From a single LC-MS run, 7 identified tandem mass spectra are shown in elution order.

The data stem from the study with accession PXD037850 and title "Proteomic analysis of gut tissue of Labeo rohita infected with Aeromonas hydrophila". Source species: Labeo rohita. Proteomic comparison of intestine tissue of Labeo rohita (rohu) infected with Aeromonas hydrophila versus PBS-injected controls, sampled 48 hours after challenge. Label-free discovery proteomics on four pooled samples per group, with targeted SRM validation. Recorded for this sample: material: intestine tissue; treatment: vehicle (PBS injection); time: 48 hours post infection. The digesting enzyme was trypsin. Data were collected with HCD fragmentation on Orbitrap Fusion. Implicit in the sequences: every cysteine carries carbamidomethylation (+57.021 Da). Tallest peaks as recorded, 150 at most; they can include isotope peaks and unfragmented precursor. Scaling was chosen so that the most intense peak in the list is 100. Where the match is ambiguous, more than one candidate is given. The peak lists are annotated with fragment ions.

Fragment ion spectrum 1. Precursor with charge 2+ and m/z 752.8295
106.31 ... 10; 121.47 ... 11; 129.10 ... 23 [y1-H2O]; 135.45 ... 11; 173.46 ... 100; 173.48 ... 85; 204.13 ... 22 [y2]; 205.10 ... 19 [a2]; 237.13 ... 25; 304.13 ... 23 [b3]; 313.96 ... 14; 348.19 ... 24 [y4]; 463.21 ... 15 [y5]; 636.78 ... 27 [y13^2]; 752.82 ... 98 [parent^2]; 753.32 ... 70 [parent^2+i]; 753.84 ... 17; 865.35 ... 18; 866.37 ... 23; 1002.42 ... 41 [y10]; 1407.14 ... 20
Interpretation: TMAAQHGMVDDGSGK (highly likely, 90%)

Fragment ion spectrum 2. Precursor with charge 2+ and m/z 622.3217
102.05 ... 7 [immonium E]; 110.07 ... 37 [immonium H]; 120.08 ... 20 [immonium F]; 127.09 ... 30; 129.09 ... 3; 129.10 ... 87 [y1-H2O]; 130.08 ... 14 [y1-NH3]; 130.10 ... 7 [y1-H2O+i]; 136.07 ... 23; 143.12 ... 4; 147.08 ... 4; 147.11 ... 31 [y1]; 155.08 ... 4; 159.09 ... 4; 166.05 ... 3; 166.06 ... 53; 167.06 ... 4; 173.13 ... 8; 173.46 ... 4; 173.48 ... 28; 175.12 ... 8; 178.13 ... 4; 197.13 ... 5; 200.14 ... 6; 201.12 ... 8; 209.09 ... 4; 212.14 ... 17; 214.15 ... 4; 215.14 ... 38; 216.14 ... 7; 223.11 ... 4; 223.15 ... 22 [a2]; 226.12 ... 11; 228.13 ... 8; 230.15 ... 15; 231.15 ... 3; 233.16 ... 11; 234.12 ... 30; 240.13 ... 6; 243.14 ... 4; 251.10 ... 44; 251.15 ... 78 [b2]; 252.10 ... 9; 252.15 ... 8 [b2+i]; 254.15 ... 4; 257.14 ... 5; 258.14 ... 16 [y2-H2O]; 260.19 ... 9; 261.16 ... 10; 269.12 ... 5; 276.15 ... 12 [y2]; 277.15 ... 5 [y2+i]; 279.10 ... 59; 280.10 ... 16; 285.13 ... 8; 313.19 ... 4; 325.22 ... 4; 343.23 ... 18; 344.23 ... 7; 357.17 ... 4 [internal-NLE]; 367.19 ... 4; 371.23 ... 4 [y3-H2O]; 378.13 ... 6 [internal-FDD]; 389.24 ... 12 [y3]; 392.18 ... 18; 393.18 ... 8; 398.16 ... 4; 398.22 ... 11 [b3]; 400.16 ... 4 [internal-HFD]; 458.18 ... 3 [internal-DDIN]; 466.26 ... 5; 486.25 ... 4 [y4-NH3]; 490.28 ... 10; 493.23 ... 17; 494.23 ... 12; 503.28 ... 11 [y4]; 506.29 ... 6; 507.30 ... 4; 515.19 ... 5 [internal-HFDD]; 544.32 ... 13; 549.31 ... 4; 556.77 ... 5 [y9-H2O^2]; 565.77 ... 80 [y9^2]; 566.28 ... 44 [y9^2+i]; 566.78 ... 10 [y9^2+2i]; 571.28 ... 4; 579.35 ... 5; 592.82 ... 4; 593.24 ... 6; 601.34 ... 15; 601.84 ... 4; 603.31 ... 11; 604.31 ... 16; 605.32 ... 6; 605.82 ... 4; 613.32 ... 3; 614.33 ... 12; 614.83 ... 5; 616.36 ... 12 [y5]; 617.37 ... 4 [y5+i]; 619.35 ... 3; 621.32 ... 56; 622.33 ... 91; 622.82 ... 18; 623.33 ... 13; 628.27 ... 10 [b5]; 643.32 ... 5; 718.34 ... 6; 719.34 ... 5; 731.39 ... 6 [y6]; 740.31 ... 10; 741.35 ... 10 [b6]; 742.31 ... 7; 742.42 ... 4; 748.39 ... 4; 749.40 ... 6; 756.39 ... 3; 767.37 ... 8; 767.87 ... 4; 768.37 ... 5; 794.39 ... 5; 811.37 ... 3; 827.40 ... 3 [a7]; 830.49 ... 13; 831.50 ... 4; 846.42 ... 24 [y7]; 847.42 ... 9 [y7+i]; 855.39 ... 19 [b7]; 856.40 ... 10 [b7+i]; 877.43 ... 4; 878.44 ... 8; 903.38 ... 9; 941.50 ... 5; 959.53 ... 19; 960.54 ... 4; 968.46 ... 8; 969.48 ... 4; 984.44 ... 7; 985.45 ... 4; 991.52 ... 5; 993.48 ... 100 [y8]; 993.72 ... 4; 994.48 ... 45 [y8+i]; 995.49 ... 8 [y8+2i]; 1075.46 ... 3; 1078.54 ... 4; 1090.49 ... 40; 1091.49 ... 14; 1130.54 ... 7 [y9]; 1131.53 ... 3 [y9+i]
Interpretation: IHFDDINLEK (almost certain, 99%)

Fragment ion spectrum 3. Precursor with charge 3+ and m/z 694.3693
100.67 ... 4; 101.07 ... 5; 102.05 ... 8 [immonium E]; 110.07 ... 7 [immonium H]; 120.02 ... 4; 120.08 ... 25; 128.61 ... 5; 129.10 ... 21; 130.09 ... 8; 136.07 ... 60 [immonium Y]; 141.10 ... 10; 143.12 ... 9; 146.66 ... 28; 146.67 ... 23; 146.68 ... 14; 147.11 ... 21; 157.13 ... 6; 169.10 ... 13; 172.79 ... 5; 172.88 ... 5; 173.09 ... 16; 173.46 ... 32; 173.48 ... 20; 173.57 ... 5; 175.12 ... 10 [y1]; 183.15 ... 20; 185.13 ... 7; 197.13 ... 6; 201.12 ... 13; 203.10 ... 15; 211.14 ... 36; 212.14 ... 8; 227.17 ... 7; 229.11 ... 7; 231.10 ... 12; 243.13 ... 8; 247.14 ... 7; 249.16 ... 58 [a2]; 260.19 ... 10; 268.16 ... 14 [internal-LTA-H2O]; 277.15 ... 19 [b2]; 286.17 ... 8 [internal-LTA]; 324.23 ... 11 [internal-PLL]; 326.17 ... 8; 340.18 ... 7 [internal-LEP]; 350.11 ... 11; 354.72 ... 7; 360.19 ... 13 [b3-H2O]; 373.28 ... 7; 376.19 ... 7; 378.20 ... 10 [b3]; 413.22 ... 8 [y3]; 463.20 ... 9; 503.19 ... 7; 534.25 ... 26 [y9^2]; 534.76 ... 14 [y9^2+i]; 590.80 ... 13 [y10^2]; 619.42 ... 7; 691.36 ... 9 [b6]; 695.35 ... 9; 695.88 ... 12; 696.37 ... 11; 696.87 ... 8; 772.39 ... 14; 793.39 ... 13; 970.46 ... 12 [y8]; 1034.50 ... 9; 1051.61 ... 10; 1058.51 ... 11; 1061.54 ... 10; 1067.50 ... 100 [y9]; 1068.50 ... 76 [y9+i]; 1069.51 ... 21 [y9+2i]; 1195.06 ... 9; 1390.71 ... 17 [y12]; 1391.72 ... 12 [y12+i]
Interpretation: YLTALEPLLPADELEHTR (highly likely, 90%)

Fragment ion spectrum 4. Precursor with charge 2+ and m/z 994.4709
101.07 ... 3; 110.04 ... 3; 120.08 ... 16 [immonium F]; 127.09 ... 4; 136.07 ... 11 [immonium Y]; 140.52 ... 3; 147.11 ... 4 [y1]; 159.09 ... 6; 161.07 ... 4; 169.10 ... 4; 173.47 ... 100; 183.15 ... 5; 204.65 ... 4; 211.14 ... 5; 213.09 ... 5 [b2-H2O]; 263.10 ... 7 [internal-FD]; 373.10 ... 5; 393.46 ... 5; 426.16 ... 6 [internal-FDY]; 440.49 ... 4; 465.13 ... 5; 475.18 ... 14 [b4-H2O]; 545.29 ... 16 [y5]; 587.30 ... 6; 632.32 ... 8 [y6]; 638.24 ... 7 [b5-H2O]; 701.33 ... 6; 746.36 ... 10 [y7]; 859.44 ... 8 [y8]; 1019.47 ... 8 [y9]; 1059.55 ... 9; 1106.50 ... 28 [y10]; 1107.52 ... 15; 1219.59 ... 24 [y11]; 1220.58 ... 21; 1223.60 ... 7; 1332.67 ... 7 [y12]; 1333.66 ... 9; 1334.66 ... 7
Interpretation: ETFDYLLSCLNSPDSVK (almost certain, 99%)

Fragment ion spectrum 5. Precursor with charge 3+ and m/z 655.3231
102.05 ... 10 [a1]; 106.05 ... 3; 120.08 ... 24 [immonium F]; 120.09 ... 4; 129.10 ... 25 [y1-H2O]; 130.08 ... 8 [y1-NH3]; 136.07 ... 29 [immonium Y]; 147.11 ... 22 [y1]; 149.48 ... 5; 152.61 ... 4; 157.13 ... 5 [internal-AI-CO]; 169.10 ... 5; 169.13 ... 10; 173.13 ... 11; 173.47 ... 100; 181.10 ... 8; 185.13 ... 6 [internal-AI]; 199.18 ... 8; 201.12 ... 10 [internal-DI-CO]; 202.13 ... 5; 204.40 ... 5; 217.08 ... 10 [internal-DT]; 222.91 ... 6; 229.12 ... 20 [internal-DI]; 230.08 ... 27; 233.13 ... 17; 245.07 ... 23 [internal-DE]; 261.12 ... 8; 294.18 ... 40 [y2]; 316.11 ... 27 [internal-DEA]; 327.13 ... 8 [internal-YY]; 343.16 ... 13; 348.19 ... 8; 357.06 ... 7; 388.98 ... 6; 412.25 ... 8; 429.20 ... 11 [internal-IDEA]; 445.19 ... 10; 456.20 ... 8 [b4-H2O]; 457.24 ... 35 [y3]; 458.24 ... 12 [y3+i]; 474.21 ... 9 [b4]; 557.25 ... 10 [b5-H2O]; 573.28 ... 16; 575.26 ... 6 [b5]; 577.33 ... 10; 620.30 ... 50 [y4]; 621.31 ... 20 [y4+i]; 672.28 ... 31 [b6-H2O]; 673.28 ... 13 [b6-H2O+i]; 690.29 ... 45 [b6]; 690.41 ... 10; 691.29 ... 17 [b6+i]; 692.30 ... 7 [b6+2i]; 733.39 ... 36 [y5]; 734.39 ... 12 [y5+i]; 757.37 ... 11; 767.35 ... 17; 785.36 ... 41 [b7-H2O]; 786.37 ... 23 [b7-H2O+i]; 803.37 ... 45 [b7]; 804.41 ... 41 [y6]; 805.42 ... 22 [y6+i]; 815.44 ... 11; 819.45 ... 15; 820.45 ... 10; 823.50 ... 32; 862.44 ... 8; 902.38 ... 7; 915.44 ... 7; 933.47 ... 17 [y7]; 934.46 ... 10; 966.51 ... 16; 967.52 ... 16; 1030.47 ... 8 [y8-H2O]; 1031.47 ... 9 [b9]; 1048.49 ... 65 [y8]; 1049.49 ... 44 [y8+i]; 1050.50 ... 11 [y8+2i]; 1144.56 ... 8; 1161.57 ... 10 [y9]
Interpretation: ETKDTDIIDEAIYYFK (almost certain, 99%)

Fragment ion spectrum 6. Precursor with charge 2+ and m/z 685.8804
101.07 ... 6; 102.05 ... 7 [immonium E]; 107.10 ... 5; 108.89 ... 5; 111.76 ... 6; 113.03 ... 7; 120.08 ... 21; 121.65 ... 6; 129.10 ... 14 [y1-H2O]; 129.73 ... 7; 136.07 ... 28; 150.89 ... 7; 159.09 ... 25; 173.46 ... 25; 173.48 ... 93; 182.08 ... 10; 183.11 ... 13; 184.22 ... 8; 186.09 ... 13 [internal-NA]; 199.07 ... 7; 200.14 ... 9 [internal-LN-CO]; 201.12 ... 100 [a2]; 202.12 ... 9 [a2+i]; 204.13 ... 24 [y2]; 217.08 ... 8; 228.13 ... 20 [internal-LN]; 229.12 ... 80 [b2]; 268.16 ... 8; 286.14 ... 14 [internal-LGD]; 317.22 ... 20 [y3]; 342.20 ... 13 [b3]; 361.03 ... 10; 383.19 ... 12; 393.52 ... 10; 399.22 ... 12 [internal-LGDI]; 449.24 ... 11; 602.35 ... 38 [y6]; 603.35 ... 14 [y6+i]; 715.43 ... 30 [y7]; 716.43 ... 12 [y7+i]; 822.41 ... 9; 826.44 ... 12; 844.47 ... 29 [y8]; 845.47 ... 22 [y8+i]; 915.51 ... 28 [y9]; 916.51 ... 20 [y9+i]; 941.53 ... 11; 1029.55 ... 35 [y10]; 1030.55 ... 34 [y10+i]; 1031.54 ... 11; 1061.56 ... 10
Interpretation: DLLNAELGDILGK (almost certain, 99%)

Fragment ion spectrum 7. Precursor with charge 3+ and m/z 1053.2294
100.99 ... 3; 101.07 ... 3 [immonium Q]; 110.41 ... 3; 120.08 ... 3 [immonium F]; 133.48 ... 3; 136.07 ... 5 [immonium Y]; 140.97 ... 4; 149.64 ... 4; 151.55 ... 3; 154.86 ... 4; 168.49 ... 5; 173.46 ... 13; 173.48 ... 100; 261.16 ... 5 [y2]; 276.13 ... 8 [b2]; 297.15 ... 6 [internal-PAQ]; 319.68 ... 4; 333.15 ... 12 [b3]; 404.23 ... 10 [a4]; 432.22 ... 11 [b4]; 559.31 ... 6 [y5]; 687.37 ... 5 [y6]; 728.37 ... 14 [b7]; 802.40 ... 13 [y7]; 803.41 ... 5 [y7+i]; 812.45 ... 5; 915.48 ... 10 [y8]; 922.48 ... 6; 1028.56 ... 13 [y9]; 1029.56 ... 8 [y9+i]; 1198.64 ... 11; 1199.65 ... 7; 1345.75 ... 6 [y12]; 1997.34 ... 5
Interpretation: FQGVPAQPGQTSPLLQYFGILLDQGQLNK (highly likely, 90%)